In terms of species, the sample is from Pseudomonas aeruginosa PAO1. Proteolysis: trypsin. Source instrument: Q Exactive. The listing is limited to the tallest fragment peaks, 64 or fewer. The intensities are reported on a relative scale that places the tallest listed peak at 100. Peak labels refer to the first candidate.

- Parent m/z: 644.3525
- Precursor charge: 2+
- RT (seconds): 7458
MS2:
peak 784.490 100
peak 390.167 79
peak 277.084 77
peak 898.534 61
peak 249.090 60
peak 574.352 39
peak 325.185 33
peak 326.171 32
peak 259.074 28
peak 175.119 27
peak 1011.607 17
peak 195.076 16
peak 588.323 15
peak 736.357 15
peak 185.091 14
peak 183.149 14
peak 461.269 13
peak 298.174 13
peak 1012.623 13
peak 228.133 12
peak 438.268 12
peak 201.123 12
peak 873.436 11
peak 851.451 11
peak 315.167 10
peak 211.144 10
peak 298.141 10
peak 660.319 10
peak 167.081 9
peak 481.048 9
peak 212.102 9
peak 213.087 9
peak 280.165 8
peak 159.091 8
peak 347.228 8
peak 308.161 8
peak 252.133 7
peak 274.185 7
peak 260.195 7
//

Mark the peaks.
mz,ion
183.149,internal PI-CO
201.123,internal SI
211.144,internal PI
212.102,internal NP
213.087,b2-CH4SO
228.133,internal IN
249.090,a2
259.074,b2-H2O
260.195,y2
277.084,b2
315.167,internal LNS
325.185,internal INP
326.171,b3-CH4SO
347.228,y3
390.167,b3
438.268,internal INPI
461.269,y4
574.352,y5
784.490,y7
898.534,y8
1011.607,y9

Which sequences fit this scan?
M(+15.99)EINPILNSIK
P(correct): 99%
Also possible: none

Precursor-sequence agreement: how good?
Error in ppm: 0.0 (calculated m/z 644.3525).

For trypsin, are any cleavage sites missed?
Missed cleavages: none.

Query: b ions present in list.
b2 and b3.